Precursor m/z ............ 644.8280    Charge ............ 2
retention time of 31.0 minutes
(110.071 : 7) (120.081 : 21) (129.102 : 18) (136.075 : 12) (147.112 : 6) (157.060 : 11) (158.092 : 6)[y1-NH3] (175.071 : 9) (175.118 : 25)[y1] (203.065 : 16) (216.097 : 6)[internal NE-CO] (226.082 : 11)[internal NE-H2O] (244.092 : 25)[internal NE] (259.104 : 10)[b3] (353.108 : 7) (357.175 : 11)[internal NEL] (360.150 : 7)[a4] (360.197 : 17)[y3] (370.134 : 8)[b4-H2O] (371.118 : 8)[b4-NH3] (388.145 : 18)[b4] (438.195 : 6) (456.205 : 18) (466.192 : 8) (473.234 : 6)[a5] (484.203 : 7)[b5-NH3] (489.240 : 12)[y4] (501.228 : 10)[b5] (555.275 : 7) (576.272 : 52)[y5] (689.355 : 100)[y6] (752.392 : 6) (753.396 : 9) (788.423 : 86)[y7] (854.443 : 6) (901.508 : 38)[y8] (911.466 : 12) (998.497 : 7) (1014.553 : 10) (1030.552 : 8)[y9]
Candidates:
  GSNELVLSEANR (0.99)
Modifications: none
Chemical formula: C52H89N17O21
Calculated monoisotopic mass: 1287.6419 Da
Mass error: -0.3 ppm
Matched intensity: 71%
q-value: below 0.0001
Protein match: T-complex protein 1 subunit delta (PTTT1_LOCUS32567, A0A8J9TGA2)
Location: 354-365
Measured neutral mass: 1287.641 Da
Residues the ladder does not order: G1-N3, A10-N11

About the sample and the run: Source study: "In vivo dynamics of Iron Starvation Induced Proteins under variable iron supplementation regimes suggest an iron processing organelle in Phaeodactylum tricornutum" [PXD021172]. Sampled organism(s): Phaeodactylum tricornutum. Sample conditions: material: cells. The sample was digested using trypsin. Instrument: Q Exactive Plus.